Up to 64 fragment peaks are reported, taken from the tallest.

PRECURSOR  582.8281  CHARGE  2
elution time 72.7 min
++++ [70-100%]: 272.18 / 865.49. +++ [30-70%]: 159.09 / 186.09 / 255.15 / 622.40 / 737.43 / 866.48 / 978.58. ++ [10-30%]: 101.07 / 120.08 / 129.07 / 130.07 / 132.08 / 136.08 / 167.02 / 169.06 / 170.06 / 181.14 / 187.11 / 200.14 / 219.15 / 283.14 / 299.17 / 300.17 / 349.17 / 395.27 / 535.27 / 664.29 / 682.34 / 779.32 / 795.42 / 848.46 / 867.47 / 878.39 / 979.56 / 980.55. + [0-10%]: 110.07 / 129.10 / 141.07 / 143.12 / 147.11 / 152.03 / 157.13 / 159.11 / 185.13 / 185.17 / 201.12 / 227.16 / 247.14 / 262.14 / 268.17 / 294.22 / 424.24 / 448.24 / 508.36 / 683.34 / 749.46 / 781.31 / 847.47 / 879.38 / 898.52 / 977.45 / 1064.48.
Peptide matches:
1. WLQDNLTLR[Label:13C(6)] 99%
Monoisotopic mass: 1163.6394 Da
Intensity explained: 39%
Bonds covered: 8 of 8
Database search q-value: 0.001
Precursor neutral mass: 1163.642 Da
Labelled peaks:
* 181.14 = y1+
* 294.22 = y2+
* 395.27 = y3+
* 508.36 = y4+
* 622.40 = y5+
* 737.43 = y6+
* 865.49 = y7+
* 978.58 = y8+
* 300.17 = b2+
* 848.46 = y7-NH3+
* 424.24 = y7-H2O++
* 272.18 = a2+
* 101.07 = imm(Q)
* 159.09 = imm(W)

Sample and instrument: The sample was prepared from Homo sapiens. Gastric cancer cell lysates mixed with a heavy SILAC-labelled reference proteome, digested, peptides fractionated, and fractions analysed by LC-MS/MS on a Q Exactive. The sample: strain: SNU-16; material: cells; health: stomach cancer; fraction: fraction 6. The peptides result from digestion with trypsin. Instrument used: Q Exactive. Fragmentation used: HCD.